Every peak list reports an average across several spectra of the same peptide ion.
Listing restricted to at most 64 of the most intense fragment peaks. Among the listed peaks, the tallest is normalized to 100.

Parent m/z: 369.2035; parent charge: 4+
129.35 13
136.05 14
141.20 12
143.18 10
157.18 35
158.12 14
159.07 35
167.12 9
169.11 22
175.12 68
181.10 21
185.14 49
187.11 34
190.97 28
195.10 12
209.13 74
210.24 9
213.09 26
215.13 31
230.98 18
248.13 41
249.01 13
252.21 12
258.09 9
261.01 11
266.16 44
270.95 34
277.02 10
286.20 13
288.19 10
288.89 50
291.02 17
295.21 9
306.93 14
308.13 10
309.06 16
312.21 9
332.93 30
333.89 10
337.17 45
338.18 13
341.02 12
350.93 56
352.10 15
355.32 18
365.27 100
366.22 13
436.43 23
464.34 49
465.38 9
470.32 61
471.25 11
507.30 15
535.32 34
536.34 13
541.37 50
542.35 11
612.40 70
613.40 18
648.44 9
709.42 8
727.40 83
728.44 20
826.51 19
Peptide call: HAGVVALVDAATGHR
Est. probability: 99%
Next best: n/a
Formula: C63H104N22O19; Theoretical neutral mass: 1472.7848 Da; Intensity explained: 55%
Assignments:
157.18,y1-18
175.12,y1
185.14,y3^2+
209.13,b2
248.13,b3-18
266.16,b3
295.21,y2-17
306.93,y6^2+
312.21,y2
365.27,b4
366.22,b4 isotope
464.34,b5
465.38,b5 isotope
470.32,y4
471.25,y4 isotope
535.32,b6
536.34,b6 isotope
541.37,y5
542.35,y5 isotope
612.40,y6
613.40,y6 isotope
648.44,b7
727.40,y7
728.44,y7 isotope
826.51,y8

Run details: In terms of species, the sample is from Zea mays. Fragmentation | HCD. Fragment masses are of low resolution, good to about 0.5 m/z.